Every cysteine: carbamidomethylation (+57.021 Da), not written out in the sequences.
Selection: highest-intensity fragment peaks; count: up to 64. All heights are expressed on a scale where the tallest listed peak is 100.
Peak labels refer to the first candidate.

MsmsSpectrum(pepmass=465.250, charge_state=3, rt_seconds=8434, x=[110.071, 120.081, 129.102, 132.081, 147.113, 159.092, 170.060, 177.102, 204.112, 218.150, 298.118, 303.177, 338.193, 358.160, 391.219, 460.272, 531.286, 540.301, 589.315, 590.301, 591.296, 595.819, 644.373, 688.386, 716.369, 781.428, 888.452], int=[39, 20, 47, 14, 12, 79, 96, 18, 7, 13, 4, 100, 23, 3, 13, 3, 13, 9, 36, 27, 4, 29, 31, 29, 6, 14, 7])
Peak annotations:
immonium H: 110.071
immonium W: 159.092
b2-NH3: 298.118
y2: 303.177
y6(2+): 391.219
y4: 531.286
y10(2+): 540.301
y11-NH3(2+): 595.819
y5: 644.373
y6: 781.428
ID: WQGGALHLLDQR (confidence 0.90)
Formula: C62H96N20O17
Monoisotopic mass: 1392.7262 Da
Intensity explained: 47%
Backbone bonds with an ion: 5 of 11
From protein: Methylthioribose-1-phosphate isomerase (mtnA, Q88M09)
Position in protein: 16-27

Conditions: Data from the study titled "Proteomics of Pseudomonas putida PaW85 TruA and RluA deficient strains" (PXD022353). Source species: Pseudomonas putida KT2440. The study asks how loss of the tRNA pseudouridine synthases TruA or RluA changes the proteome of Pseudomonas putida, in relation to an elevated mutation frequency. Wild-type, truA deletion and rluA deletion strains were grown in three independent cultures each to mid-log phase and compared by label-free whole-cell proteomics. Experimental condition: strain: PaW85 (KT2440 isogenic); material: whole cells; genotype: rluA deletion; medium: M9 glucose + casamino acids; time: mid-log phase. Digestion protease: trypsin. Acquisition was done on LTQ Orbitrap XL.